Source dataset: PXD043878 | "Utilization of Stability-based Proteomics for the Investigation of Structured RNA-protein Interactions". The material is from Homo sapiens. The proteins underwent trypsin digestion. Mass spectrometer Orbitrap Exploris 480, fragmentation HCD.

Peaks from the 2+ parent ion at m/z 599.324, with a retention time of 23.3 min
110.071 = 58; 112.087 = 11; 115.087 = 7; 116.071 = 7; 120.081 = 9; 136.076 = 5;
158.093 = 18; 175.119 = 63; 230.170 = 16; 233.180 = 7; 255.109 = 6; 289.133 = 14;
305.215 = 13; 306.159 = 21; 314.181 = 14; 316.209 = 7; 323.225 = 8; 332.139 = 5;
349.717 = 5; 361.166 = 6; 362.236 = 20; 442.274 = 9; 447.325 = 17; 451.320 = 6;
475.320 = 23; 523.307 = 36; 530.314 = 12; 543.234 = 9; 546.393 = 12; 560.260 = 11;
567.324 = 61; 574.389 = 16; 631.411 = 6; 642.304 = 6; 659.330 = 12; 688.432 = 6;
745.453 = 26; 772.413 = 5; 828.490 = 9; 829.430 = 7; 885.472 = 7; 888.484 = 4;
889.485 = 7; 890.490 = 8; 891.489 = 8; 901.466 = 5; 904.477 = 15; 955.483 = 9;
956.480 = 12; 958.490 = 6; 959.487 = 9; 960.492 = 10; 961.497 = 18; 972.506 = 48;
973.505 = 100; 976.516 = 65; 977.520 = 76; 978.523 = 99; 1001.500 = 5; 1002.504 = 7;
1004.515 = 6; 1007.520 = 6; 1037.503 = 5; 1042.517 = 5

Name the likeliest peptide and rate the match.
- [+304.2071]-GIVGGGM[+15.9949]MR | 98%

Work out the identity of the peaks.
mz,ion
112.087,immonium R-NH3
158.093,y1-NH3
175.119,y1
289.133,y2-NH3
305.215,tag ion
306.159,y2
362.236,b1
447.325,a2
475.320,b2
546.393,a3
560.260,y6-CH4SO
567.324,precursor-CH4SO++
574.389,b3
631.411,b4
659.330,y7-CH4SO
688.432,b5
745.453,b6
772.413,y8-CH4SO
828.490,b7-CH4SO

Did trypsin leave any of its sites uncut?
None were missed.

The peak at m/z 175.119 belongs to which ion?
Ion: y1. m/z: 175.119. Corresponds to the last residue (R), charge 1+.

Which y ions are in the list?
y1 and y2.

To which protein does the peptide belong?
Ras GTPase-activating protein-binding protein 2 (G3BP2, Q9UN86), residues 439 to 447.